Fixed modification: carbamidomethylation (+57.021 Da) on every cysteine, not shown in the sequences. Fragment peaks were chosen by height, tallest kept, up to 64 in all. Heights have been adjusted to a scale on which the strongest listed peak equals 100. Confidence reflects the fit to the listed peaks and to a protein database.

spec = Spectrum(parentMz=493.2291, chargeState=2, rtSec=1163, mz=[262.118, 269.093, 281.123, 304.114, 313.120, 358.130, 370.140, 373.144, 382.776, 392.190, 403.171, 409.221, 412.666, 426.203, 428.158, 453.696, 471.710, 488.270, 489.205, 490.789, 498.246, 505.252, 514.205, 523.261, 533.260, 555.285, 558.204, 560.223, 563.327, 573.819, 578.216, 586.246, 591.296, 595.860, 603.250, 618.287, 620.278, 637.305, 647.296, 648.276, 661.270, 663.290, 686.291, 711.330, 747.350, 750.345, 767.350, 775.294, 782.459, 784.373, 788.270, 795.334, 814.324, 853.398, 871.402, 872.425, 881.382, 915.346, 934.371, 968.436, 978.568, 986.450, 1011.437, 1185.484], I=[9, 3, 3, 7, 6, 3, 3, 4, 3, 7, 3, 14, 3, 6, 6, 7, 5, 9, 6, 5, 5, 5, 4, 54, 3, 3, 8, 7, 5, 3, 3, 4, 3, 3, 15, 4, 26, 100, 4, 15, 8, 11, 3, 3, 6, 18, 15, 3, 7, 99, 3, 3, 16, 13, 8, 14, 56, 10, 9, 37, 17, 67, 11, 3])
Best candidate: NSFNNFSR (confidence 0.99)
Modified residues: none
Elemental formula: C42H60N14O14
Intensity explained: 42%
Cleavages seen: 5 of 7
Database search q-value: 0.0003
Source protein: TonB-dependent receptor, plug (Fjoh_3092, A5FFB9)
Residues: 374-381
Species: Flavobacterium johnsoniae
Ions assigned: 262.12 = FN internal, 392.19 = y3-NH3, 409.22 = y3, 505.25 = y4-H2O, 523.26 = y4, 620.28 = y5-NH3, 637.31 = y5, 767.35 = y6-NH3, 784.37 = y6, 853.40 = y7-H2O, 871.40 = y7

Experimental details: In terms of species, the sample is from Flavobacterium johnsoniae. The proteins underwent trypsin digestion. These spectra were measured on timsTOF Pro.